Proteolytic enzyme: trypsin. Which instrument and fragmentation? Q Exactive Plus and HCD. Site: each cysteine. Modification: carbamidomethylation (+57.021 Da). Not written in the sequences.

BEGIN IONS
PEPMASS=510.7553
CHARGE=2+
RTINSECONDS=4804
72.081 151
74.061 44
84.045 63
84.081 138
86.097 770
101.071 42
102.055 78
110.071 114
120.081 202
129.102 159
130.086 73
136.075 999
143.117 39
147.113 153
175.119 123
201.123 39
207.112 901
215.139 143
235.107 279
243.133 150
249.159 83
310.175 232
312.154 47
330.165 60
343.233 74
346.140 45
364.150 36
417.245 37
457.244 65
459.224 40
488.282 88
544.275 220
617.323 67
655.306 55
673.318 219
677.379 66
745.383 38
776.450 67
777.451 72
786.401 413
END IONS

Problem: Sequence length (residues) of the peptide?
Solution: The peptide has 8 residues.

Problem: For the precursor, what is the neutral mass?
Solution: Computed: 1019.496 Da. Method: (m/z − 1.00728) × 2.

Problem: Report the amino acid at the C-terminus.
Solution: The residue is lysine (K).

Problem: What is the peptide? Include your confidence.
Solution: {"AYLESFYK": "secure, 99%"}

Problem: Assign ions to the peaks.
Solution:
136.08 → immonium Y
207.11 → a2+
86.10 → immonium L/I
786.40 → y6+
235.11 → b2+
310.18 → y2+
544.28 → y4+
673.32 → y5+
120.08 → immonium F
129.10 → y1-H2O+
147.11 → y1+
243.13 → internal-LE
215.14 → internal-LE-CO
84.08 → immonium K-NH3
102.06 → immonium E
130.09 → y1-NH3+
457.24 → y3+
84.05 → immonium E-H2O
330.17 → internal-LES
655.31 → y5-H2O+
312.15 → internal-LES-H2O
346.14 → internal-ESF-H2O
459.22 → b4-H2O+
364.15 → internal-ESF

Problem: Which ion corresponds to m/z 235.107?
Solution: That peak, m/z 235.107, is b2+: the first 2 residues (AY), charge 1+.

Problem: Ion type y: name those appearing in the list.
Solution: y1, y2, y3, y4, y5 and y6.

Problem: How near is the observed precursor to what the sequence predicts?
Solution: Computed m/z 510.7555, giving -0.3 ppm error.

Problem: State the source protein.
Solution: V-type proton ATPase subunit d 1 (Atp6v0d1, P51863), residues 188 to 195.